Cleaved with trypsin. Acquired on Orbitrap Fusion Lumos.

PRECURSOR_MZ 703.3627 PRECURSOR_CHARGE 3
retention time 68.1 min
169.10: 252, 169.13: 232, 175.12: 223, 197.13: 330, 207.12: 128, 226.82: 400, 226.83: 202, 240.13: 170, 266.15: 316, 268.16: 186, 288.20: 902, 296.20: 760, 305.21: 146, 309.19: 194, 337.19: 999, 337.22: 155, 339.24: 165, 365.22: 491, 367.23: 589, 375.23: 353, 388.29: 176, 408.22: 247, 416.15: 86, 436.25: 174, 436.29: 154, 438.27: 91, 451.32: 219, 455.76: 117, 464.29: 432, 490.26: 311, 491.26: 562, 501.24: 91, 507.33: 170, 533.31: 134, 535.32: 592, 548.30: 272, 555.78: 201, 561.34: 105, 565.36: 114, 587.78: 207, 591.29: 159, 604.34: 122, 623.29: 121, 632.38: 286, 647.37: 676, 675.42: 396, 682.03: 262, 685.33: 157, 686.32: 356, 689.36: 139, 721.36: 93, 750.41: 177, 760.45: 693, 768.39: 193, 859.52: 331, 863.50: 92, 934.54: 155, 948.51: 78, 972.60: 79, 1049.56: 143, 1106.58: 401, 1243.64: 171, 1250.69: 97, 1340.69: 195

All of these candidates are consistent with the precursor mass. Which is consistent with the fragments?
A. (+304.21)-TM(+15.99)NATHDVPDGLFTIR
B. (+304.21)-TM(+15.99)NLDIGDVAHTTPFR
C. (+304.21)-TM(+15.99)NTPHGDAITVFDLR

The answer is (+304.21)-TM(+15.99)NTPHGDAITVFDLR, option C. Matches (b and y ions) = 2 for A, 1 for B and 12 for C.

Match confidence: confident
What each peak is: 175.12 -> y1, 288.20 -> y2, 305.21 -> intact tag, 587.78 -> b8^2+, 623.29 -> b9^2+, 682.03 -> precursor-64^3+, 721.36 -> b11-18^2+, 750.41 -> y6, 768.39 -> b4, 863.50 -> y7, 934.54 -> y8, 1049.56 -> y9, 1106.58 -> y10, 1243.64 -> y11, 1340.69 -> y12